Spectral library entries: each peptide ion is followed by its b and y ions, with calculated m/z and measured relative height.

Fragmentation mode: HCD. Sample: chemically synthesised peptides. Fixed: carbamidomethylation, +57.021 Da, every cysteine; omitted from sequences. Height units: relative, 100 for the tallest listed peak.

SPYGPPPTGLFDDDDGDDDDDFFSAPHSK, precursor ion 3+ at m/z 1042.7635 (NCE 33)
147.113 (23.38) (y1)
185.092 (27.25) (b2)
234.145 (23.71) (y2)
468.257 (100.00) (y4)
502.230 (22.36) (b5)
539.294 (31.35) (y5)
626.326 (44.58) (y6)
773.394 (36.57) (y7)
967.488 (25.02) (b10)

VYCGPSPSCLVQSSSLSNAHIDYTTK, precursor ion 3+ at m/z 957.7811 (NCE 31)
147.113 (100.00) (y1)
248.160 (49.19) (y2)
263.139 (60.60) (b2)
349.208 (25.12) (y3)
423.170 (26.49) (b3)
439.224 (8.48) (y7(2+))
480.191 (5.82) (b4)
512.271 (25.93) (y4)
575.280 (22.45) (y10(2+))
577.244 (15.11) (b5)
627.298 (67.14) (y5)
664.276 (3.74) (b6)
740.383 (66.02) (y6)
762.370 (7.89) (y14(2+))
826.400 (20.21) (y15(2+))
848.361 (12.16) (b8)
875.934 (29.10) (y16(2+))
877.441 (93.70) (y7)
932.476 (4.35) (y17(2+))
948.479 (36.08) (y8)
1062.521 (4.03) (y9)
1066.480 (2.68) (b20(2+))
1104.534 (29.20) (y20(2+))
1121.475 (2.57) (b10)
1148.050 (19.04) (y21(2+))
1149.553 (27.00) (y10)
1225.087 (10.36) (y23(2+))
1262.638 (21.14) (y11)
1349.670 (24.89) (y12)
1386.634 (10.62) (y25(2+))
1436.702 (8.62) (y13)
1523.734 (28.61) (y14)
1651.792 (8.92) (y15)

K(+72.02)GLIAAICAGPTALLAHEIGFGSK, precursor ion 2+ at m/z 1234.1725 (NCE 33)
147.113 (1.74) (y1)
234.145 (1.99) (y2)
258.145 (33.30) (b2)
291.166 (6.65) (y3)
371.229 (100.00) (b3)
438.235 (4.67) (y4)
484.313 (10.29) (b4)
495.256 (19.84) (y5)
555.350 (10.23) (b5)
608.340 (13.70) (y6)
626.387 (17.42) (b6)
737.383 (11.08) (y7)
739.471 (3.59) (b7)
749.407 (1.40) (y15(2+))
874.442 (30.76) (y8)
945.479 (22.23) (y9)
1058.563 (13.53) (y10)
1089.093 (2.18) (b21(2+))
1171.647 (6.39) (y11)
1242.684 (3.68) (y12)
1440.785 (12.29) (y14)
1497.806 (21.96) (y15)
1568.843 (11.32) (y16)